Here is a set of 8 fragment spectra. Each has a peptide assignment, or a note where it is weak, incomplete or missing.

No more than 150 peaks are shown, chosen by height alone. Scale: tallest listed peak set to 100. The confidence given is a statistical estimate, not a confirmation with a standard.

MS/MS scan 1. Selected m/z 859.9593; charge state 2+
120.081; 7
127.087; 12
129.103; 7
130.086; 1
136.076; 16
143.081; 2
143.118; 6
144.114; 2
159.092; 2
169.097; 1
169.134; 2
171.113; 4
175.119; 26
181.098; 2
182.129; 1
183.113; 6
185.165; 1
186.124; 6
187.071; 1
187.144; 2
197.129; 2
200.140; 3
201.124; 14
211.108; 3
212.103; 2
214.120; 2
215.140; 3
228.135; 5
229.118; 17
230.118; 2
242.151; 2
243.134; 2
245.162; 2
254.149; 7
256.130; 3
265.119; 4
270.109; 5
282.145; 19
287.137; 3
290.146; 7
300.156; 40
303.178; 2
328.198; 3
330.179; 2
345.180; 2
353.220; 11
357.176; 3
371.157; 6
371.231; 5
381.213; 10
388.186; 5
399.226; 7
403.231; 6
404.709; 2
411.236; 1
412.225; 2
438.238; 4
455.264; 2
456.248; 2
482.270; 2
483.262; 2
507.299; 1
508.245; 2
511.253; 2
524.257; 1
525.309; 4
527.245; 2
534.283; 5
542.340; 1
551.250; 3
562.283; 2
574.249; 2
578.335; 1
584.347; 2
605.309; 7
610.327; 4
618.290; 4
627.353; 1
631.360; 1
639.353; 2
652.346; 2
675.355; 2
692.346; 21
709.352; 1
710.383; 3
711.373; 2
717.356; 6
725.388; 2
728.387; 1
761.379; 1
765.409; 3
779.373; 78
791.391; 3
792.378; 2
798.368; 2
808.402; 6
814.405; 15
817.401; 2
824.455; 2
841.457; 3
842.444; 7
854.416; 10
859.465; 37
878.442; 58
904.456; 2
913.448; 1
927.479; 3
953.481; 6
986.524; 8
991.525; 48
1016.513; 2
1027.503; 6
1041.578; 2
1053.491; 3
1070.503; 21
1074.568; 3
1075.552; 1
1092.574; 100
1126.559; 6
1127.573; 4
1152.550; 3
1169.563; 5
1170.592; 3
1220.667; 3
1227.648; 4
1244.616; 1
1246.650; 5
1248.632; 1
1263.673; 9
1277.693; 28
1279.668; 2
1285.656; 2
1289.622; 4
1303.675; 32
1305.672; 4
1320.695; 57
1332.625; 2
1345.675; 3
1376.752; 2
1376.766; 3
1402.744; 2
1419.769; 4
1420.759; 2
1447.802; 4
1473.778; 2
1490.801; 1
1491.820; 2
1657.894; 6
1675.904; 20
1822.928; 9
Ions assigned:
| m/z | ion |
|---|---|
| 175.119 | y1+ |
| 290.146 | y2+ |
| 403.231 | y3+ |
| 605.309 | y5+ |
| 692.346 | y6+ |
| 779.373 | y7+ |
| 878.442 | y8+ |
| 991.525 | y9+ |
| 1092.574 | y10+ |
| 1263.673 | y11+ |
| 1320.695 | y12+ |
| 1419.769 | y13+ |
| 710.383 | y13++ |
| 1490.801 | y14+ |
| 229.118 | b2+ |
| 300.156 | b3+ |
| 399.226 | b4+ |
| 456.248 | b5+ |
| 627.353 | b6+ |
| 1074.568 | y10-H2O+ |
| 1075.552 | y10-NH3+ |
| 1246.650 | y11-NH3+ |
| 1303.675 | y12-NH3+ |
| 1402.744 | y13-NH3+ |
| 1473.778 | y14-NH3+ |
| 211.108 | b2-H2O+ |
| 282.145 | b3-H2O+ |
| 381.213 | b4-H2O+ |
| 438.238 | b5-H2O+ |
| 711.373 | b7-NH3+ |
| 824.455 | b8-NH3+ |
| 201.124 | a2+ |
| 371.231 | a4+ |
| 143.118 | int(VA-CO) |
| 171.113 | int(VA) |
| 187.144 | int(TL-CO) |
| 197.129 | int(TL-H2O) |
| 215.140 | int(TL) |
| 228.135 | int(AVG) |
| 328.198 | int(VGK[+43.0058]) |
| 330.179 | int(GK[+43.0058]T) |
| 345.180 | int(VSSA) |
| 230.118 | b2+ 13C |
ID: EVAVGK[+43.0058]TLVSSAMIDR
Match confidence: 90%
Mods: carbamylation on K6; Calculated mass: 1717.9033 Da; Error: +0.5 ppm; Observed mass: 1717.904 Da; Residues whose order the peaks leave open: E1-V2, A12-M13

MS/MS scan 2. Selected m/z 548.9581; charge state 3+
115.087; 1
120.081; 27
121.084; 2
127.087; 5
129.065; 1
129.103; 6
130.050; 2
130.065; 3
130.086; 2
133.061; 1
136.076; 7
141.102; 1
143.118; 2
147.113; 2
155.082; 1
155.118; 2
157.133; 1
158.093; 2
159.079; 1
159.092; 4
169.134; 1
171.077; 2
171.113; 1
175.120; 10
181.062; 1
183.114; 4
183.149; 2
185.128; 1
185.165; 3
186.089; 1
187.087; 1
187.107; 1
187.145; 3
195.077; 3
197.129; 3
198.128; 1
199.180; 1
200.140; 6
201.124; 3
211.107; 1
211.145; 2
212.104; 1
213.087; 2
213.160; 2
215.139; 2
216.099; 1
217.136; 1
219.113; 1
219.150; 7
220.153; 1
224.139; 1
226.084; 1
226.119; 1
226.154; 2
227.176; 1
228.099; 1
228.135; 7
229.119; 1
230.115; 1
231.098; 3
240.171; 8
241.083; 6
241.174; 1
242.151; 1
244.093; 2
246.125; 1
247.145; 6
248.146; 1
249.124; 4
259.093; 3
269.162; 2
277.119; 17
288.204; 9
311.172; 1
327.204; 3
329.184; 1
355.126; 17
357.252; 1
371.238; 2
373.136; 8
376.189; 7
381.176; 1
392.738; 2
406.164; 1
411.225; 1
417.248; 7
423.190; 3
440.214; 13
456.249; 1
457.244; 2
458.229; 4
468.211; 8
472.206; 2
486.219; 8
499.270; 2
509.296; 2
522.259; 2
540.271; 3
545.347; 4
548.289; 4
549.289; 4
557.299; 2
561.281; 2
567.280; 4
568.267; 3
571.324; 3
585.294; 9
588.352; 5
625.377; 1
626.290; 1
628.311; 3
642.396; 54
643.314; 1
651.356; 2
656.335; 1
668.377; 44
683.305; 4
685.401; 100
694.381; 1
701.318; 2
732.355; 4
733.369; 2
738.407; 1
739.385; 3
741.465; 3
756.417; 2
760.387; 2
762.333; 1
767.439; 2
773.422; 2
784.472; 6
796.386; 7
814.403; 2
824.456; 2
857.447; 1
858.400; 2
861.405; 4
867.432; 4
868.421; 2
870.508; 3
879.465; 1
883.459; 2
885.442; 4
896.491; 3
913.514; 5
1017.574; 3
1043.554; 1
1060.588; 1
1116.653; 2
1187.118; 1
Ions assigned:
| m/z | ion |
|---|---|
| 175.120 | y1+ |
| 288.204 | y2+ |
| 417.248 | y3+ |
| 588.352 | y4+ |
| 685.401 | y5+ |
| 784.472 | y6+ |
| 392.738 | y6++ |
| 913.514 | y7+ |
| 1060.588 | y8+ |
| 259.093 | b2+ |
| 373.136 | b3+ |
| 486.219 | b4+ |
| 585.294 | b5+ |
| 732.355 | b6+ |
| 861.405 | b7+ |
| 158.093 | y1-NH3+ |
| 571.324 | y4-NH3+ |
| 668.377 | y5-NH3+ |
| 767.439 | y6-NH3+ |
| 896.491 | y7-NH3+ |
| 1043.554 | y8-NH3+ |
| 241.083 | b2-H2O+ |
| 355.126 | b3-H2O+ |
| 468.211 | b4-H2O+ |
| 567.280 | b5-H2O+ |
| 568.267 | b5-NH3+ |
| 231.098 | a2+ |
| 458.229 | a4+ |
| 557.299 | a5+ |
| 169.134 | int(VP-CO) |
| 185.165 | int(IV-CO) |
| 197.129 | int(VP) |
| 200.140 | int(NI-CO) |
| 201.124 | int(EV-CO) |
| 211.107 | int(EV-H2O) |
| 213.160 | int(IV) |
| 216.099 | int(EN-CO) |
| 219.150 | int(VF-CO) |
| 226.084 | int(EN-H2O) |
| 228.135 | int(NI) |
| 229.119 | int(EV) |
| 244.093 | int(EN) |
| 247.145 | int(VF) |
| 249.124 | int(FE-CO) |
| 269.162 | int(PK[+43.0058]) |
| 277.119 | int(FE) |
| 327.204 | int(NIV) |
| 376.189 | int(VFE) |
| 456.249 | int(ENIV) |
| 120.081 | imm F |
| 121.084 | imm F 13C |
| 220.153 | int(VF-CO) 13C |
| 248.146 | int(VF) 13C |
ID: EENIVFEVPK[+43.0058]ELR
Match confidence: 90%
Mods: carbamylation on K10; Calculated mass: 1643.8519 Da; Error: +0.4 ppm; Observed mass: 1643.852 Da; Residues whose order the peaks leave open: none

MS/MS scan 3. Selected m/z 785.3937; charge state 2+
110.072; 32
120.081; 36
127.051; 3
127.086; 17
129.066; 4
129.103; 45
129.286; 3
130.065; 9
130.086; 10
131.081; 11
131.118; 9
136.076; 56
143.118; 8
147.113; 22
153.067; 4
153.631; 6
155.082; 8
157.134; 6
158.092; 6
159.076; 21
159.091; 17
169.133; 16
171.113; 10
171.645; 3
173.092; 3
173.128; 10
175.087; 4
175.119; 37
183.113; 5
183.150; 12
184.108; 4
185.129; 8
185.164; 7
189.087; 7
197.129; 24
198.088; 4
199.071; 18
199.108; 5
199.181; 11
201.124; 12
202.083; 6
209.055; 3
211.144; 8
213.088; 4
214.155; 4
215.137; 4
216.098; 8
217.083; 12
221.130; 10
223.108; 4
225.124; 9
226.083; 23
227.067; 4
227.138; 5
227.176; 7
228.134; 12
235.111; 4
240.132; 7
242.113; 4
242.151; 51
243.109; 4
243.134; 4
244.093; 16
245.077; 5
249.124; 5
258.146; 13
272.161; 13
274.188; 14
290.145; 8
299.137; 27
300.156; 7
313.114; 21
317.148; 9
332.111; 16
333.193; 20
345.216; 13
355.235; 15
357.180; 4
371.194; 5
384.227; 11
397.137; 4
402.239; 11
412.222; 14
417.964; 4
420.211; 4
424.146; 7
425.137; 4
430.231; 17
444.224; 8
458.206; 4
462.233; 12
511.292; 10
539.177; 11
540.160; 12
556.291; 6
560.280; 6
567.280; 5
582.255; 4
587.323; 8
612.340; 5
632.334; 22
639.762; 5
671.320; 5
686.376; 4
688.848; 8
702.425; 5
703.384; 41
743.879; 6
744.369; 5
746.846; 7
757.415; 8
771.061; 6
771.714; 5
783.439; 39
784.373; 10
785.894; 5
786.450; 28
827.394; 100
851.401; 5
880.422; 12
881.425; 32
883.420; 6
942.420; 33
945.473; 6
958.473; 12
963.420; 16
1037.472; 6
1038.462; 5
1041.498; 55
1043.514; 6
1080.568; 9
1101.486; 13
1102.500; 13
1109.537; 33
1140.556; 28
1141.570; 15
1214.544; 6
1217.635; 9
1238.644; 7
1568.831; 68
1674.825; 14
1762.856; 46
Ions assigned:
| m/z | ion |
|---|---|
| 147.113 | y1+ |
| 420.211 | y4+ |
| 567.280 | y5+ |
| 827.394 | y7+ |
| 942.420 | y8+ |
| 1041.498 | y9+ |
| 1140.556 | y10+ |
| 159.076 | b2+ |
| 317.148 | b4+ |
| 430.231 | b5+ |
| 129.103 | y1-H2O+ |
| 130.086 | y1-NH3+ |
| 242.113 | b3-H2O+ |
| 299.137 | b4-H2O+ |
| 412.222 | b5-H2O+ |
| 511.292 | b6-H2O+ |
| 131.081 | a2+ |
| 272.161 | int(TGL) |
| 120.081 | imm F |
| 136.076 | imm Y |
ID: SATGLVVDPYFS[+27.9949]GTK
Match confidence: 45%
Next best: SATGLVVDPYFSGT[+27.9949]K, probability 45%; none of these, probability 10%
Observed mass: 1568.773 Da

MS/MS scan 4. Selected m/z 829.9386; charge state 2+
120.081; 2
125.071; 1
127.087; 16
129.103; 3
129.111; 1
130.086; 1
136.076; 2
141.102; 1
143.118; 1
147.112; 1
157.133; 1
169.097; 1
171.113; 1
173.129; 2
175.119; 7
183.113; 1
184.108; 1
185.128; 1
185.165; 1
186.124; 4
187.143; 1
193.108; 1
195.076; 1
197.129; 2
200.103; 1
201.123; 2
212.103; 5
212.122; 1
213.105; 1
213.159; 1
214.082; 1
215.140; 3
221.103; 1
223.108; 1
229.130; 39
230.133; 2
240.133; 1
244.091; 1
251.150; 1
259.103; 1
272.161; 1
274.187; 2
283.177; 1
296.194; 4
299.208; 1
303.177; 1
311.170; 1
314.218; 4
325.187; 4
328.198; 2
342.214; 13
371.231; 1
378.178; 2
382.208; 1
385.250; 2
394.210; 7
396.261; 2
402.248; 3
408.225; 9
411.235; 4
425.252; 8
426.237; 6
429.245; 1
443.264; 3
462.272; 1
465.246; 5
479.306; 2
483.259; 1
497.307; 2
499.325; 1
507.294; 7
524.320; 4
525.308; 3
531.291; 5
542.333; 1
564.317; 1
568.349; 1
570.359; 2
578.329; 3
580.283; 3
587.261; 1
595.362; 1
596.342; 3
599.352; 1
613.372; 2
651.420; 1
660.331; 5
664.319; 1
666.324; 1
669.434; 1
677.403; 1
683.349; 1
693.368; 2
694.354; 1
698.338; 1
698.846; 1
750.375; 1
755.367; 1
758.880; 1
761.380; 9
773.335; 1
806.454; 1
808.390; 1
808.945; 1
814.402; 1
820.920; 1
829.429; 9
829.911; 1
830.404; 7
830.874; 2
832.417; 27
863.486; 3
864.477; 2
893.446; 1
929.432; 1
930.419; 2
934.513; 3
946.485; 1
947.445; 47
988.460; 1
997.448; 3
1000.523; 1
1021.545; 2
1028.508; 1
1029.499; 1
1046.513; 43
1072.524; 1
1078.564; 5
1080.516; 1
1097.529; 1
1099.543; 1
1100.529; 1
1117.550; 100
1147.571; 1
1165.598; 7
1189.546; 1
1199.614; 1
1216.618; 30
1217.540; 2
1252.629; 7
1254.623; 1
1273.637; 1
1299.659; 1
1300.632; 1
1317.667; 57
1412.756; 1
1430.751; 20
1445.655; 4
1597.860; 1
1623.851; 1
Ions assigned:
| m/z | ion |
|---|---|
| 175.119 | y1+ |
| 274.187 | y2+ |
| 402.248 | y3+ |
| 531.291 | y4+ |
| 660.331 | y5+ |
| 761.380 | y6+ |
| 832.417 | y7+ |
| 947.445 | y8+ |
| 1046.513 | y9+ |
| 1117.550 | y10+ |
| 1216.618 | y11+ |
| 1317.667 | y12+ |
| 1430.751 | y13+ |
| 229.130 | b2+ |
| 342.214 | b3+ |
| 443.264 | b4+ |
| 542.333 | b5+ |
| 613.372 | b6+ |
| 814.402 | y7-H2O+ |
| 929.432 | y8-H2O+ |
| 930.419 | y8-NH3+ |
| 1028.508 | y9-H2O+ |
| 1099.543 | y10-H2O+ |
| 1100.529 | y10-NH3+ |
| 1299.659 | y12-H2O+ |
| 1300.632 | y12-NH3+ |
| 212.103 | b2-NH3+ |
| 325.187 | b3-NH3+ |
| 425.252 | b4-H2O+ |
| 426.237 | b4-NH3+ |
| 524.320 | b5-H2O+ |
| 525.308 | b5-NH3+ |
| 595.362 | b6-H2O+ |
| 596.342 | b6-NH3+ |
| 314.218 | a3+ |
| 143.118 | int(VA-CO) |
| 171.113 | int(VA) |
| 173.129 | int(TV-CO) |
| 183.113 | int(TV-H2O) |
| 187.143 | int(IT-CO) |
| 197.129 | int(IT-H2O) |
| 201.123 | int(TV) |
| 215.140 | int(IT) |
| 272.161 | int(TVA) |
| 371.231 | int(TVAV) |
| 213.105 | b2-NH3+ 13C |
| 230.133 | b2+ 13C |
ID: GK[+43.0058]ITVAVDATEEQVR
Match confidence: 85%
Next best: none of these, probability 15%
Mods: carbamylation on K2; Calculated mass: 1657.8635 Da; Error: -0.5 ppm; Observed mass: 1657.863 Da; Residues whose order the peaks leave open: G1-K2

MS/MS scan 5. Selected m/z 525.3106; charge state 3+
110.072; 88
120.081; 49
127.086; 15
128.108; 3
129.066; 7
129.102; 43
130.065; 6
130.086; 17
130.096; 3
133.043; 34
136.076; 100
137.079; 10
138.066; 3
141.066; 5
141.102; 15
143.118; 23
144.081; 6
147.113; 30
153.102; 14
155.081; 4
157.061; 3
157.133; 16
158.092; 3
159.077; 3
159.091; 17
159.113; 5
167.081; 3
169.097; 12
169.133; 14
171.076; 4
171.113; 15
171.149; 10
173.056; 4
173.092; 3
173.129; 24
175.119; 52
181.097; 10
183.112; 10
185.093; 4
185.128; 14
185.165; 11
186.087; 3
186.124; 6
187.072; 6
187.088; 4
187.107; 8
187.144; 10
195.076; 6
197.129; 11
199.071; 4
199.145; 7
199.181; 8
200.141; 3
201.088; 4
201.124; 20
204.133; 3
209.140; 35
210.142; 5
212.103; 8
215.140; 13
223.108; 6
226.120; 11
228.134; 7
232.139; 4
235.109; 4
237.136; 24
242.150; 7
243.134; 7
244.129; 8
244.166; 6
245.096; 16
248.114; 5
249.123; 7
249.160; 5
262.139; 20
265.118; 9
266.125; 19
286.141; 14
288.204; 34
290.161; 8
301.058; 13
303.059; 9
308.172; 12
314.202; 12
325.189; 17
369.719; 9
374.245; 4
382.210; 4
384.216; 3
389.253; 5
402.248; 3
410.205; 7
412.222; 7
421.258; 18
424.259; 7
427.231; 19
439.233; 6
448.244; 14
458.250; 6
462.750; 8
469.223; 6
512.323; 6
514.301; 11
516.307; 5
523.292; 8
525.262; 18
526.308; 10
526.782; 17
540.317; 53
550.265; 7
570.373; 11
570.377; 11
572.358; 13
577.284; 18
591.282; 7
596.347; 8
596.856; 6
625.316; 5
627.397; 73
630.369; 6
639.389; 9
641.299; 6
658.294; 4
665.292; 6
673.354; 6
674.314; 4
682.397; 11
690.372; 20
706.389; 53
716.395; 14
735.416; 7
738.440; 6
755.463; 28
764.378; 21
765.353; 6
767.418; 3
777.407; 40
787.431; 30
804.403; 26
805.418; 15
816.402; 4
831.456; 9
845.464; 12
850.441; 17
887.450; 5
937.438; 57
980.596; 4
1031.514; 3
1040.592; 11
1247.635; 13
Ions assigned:
| m/z | ion |
|---|---|
| 175.119 | y1+ |
| 288.204 | y2+ |
| 570.373 | y4+ |
| 627.397 | y5+ |
| 314.202 | y5++ |
| 755.463 | y6+ |
| 1040.592 | y9+ |
| 237.136 | b2+ |
| 308.172 | b3+ |
| 421.258 | b4+ |
| 706.389 | b7+ |
| 158.092 | y1-NH3+ |
| 738.440 | y6-NH3+ |
| 369.719 | y6-NH3++ |
| 290.161 | b3-H2O+ |
| 209.140 | a2+ |
| 286.141 | int(LGD) |
| 110.072 | imm H |
| 210.142 | a2+ 13C |
ID: HVAILGDLQGPK[+57.0215]IR
Match confidence: 75%
Next best: none of these, probability 25%
Observed mass: 1572.910 Da

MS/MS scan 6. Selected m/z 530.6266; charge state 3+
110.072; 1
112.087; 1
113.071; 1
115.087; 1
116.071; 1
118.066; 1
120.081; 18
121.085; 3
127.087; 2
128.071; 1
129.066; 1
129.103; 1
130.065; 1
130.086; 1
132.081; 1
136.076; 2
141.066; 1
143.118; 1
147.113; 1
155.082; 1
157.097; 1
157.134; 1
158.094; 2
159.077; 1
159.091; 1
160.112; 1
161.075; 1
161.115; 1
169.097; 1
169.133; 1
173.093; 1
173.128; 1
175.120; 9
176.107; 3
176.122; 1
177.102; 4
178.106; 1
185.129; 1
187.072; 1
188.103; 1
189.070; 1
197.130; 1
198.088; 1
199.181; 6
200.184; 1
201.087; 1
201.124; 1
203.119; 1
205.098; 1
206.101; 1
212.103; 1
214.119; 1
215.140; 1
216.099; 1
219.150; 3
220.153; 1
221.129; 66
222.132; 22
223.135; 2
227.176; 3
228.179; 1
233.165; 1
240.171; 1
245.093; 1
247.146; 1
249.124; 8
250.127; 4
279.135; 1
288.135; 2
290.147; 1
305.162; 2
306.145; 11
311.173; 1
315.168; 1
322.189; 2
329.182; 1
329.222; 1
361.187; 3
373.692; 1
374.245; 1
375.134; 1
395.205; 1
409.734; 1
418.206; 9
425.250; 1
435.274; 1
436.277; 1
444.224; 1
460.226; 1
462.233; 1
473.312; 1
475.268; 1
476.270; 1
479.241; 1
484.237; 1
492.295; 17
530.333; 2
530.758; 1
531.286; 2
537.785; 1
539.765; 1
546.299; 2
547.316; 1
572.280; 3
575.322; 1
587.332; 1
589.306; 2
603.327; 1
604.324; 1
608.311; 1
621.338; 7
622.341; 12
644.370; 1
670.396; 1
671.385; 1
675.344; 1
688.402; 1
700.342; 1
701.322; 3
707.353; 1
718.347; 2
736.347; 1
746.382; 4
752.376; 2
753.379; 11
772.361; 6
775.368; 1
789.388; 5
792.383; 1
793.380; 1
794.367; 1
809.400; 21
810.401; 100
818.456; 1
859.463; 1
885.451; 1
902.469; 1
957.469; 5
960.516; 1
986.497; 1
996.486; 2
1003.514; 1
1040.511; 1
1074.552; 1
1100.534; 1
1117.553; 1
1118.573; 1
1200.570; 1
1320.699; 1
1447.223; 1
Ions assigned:
| m/z | ion |
|---|---|
| 175.120 | y1+ |
| 290.147 | y2+ |
| 361.187 | y3+ |
| 418.206 | y4+ |
| 589.306 | y5+ |
| 718.347 | y6+ |
| 789.388 | y7+ |
| 902.469 | y8+ |
| 1003.514 | y9+ |
| 1117.553 | y10+ |
| 227.176 | b2+ |
| 374.245 | b3+ |
| 473.312 | b4+ |
| 688.402 | b6+ |
| 158.094 | y1-NH3+ |
| 572.280 | y5-NH3+ |
| 700.342 | y6-H2O+ |
| 701.322 | y6-NH3+ |
| 772.361 | y7-NH3+ |
| 885.451 | y8-NH3+ |
| 986.497 | y9-NH3+ |
| 1100.534 | y10-NH3+ |
| 670.396 | b6-H2O+ |
| 671.385 | b6-NH3+ |
| 199.181 | a2+ |
| 112.087 | imm R-NH3 |
| 120.081 | imm F |
| 121.085 | imm F 13C |
| 176.122 | y1+ 13C |
| 200.184 | a2+ 13C |
| 228.179 | b2+ 13C |
ID: LLFVNTLAEK[+43.0058]GADR
Match confidence: 90%
Mods: carbamylation on K10; Calculated mass: 1588.8573 Da; Error: +0.4 ppm; Observed mass: 1588.858 Da; Residues whose order the peaks leave open: none

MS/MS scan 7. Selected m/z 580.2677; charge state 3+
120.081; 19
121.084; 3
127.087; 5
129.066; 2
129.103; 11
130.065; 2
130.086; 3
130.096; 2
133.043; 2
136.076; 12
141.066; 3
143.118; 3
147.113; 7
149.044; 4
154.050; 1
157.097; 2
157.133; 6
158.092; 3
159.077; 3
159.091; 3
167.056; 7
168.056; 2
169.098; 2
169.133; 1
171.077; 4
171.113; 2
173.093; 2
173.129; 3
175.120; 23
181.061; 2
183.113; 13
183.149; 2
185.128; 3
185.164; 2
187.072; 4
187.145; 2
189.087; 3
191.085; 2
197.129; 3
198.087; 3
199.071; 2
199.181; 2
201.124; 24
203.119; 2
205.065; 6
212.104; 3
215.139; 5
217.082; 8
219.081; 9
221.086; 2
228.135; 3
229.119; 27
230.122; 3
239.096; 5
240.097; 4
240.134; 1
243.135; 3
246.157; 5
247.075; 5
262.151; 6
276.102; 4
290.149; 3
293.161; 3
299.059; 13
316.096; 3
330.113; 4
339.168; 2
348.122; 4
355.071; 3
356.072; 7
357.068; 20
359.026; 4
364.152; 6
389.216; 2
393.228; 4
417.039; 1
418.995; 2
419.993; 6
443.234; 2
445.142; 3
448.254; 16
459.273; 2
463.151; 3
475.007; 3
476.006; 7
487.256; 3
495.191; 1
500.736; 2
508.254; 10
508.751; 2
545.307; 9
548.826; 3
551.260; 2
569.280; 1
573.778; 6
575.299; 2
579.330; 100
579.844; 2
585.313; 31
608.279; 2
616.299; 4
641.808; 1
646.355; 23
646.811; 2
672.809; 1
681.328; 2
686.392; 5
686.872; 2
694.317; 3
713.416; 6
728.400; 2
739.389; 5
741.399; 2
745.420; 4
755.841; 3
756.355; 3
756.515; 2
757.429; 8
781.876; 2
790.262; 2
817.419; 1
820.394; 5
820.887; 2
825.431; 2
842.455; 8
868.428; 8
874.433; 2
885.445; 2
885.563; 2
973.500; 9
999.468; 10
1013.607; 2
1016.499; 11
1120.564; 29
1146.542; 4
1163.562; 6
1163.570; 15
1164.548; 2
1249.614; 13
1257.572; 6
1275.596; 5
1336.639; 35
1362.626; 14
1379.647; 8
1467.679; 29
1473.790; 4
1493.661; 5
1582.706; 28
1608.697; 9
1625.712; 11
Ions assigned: no ion series assigned
ID: unassigned
Observed mass: 1737.781 Da

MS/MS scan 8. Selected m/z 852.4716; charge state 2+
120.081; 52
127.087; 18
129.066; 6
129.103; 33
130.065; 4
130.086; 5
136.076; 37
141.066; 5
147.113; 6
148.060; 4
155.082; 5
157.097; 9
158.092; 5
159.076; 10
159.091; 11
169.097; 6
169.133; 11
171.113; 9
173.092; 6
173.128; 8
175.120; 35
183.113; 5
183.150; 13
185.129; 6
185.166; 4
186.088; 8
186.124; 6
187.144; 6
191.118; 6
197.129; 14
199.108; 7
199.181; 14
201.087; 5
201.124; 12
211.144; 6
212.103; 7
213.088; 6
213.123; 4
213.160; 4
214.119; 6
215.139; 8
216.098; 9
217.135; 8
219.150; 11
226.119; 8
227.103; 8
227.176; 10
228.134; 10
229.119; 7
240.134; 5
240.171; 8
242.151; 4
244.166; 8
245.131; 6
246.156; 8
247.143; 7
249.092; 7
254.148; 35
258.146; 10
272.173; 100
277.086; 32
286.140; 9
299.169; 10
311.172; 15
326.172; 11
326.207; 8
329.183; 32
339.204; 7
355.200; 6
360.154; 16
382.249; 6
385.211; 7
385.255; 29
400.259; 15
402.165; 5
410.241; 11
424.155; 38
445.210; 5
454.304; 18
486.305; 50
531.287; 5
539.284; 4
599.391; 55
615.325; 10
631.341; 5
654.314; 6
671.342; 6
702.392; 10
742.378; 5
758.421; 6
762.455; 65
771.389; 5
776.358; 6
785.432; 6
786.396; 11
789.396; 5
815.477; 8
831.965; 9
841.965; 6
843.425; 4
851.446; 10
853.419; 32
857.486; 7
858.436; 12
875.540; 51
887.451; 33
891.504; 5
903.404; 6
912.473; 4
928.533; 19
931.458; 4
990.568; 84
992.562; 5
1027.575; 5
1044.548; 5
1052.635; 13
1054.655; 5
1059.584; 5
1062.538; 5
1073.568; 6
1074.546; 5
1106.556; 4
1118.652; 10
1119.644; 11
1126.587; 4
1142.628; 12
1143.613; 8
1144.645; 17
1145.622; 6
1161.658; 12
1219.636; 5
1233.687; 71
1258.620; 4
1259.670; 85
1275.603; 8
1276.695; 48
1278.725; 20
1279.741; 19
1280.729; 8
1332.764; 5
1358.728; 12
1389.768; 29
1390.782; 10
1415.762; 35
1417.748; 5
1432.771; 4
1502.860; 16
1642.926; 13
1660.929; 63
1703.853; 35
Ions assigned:
| m/z | ion |
|---|---|
| 175.120 | y1+ |
| 272.173 | y2+ |
| 385.255 | y3+ |
| 486.305 | y4+ |
| 599.391 | y5+ |
| 762.455 | y6+ |
| 875.540 | y7+ |
| 990.568 | y8+ |
| 1161.658 | y9+ |
| 1276.695 | y10+ |
| 159.076 | b2+ |
| 329.183 | b4+ |
| 1432.771 | b13+ |
| 158.092 | y1-NH3+ |
| 1144.645 | y9-NH3+ |
| 1259.670 | y10-NH3+ |
| 1358.728 | y11-NH3+ |
| 141.066 | b2-H2O+ |
| 254.148 | b3-H2O+ |
| 311.172 | b4-H2O+ |
| 410.241 | b5-H2O+ |
| 1415.762 | b13-NH3+ |
| 244.166 | a3+ |
| 129.103 | int(GV-CO) |
| 157.097 | int(GV) |
| 171.113 | int(LG) |
| 173.128 | int(SL-CO) |
| 183.113 | int(SL-H2O) |
| 183.150 | int(IP-CO) |
| 187.144 | int(LT-CO) |
| 197.129 | int(LT-H2O) |
| 201.124 | int(SL) |
| 211.144 | int(IP) |
| 215.139 | int(LT) |
| 229.119 | int(DL) |
| 240.134 | int(SLG-H2O) |
| 258.146 | int(SLG) |
| 385.211 | int(LGVD) |
| 402.165 | int(DK[+43.0058]D) |
| 136.076 | imm Y |
ID: ASLGVDK[+43.0058]DLYLTIPR
Match confidence: 90%
Mods: carbamylation on K7; Calculated mass: 1702.9254 Da; Error: +1.9 ppm; Observed mass: 1702.929 Da; Residues whose order the peaks leave open: A1-S2, L3-G4

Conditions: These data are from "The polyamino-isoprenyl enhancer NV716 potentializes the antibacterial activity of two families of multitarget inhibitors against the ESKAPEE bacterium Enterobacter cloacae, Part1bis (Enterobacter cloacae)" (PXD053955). This one is from Enterobacter cloacae. The digesting enzyme was trypsin. MS used: Q Exactive Plus. The peak lists were processed by MaxQuant, which moves fragments of known charge to their 1+ m/z.